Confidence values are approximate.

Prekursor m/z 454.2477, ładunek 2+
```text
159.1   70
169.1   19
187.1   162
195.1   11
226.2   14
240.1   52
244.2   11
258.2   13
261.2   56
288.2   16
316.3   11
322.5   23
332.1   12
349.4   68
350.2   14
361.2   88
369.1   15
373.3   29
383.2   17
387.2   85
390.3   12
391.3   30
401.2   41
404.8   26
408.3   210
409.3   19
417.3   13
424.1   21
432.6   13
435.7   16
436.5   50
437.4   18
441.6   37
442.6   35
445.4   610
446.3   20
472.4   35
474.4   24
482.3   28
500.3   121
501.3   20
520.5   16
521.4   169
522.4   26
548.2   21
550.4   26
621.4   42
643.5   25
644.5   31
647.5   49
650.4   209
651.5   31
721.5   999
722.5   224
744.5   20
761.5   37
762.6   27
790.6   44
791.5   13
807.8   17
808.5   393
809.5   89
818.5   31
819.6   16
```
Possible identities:
- VSAEIFNK: 0.99
Chemical formula: C41H66N10O13 | Error: -0.3 ppm | Bond coverage: 7 of 7 | Protein: Methionyl-tRNA synthetase (SAMN02745229_03017, A0A1M6AS48) | Organism: Butyrivibrio fibrisolvens | Precursor neutral mass: 906.481 Da | Order not fixed by the main ion series: none
Ion assignments:
y(2)+	261.2
y(3)+	408.3
y(4)+	521.4
y(5)+	650.4
y(6)+	721.5
y(6)++	361.2
y(7)+	808.5
y(7)++	404.8
b(2)+	187.1
b(4)+	387.2
b(5)+	500.3
b(6)+	647.5
b(7)+	761.5
y(3)-NH3+	391.3
b(3)-H2O+	240.1
b(5)-H2O+	482.3
a(2)+	159.1
prec-H2O++	445.4
y(3)+ isotope	409.3
b(5)+ isotope	501.3
y(4)+ isotope	522.4
y(5)+ isotope	651.5
y(6)+ isotope	722.5
y(7)+ isotope	809.5

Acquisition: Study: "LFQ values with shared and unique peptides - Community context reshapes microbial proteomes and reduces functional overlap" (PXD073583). Synthetic consortia of gut-derived bacteria were grown as single cultures, pairwise cultures and four-member communities in YCFA medium with wheat straw fiber or fructose as the carbon source. Proteomes of cell pellets and supernatants were profiled to test how community partners, versus carbon source, shape each species' protein abundance and functional overlap. Experimental condition: medium: YCFA medium. Protease used: trypsin. Fragmentation = CID. Expect fragment mass errors of up to 0.5 m/z.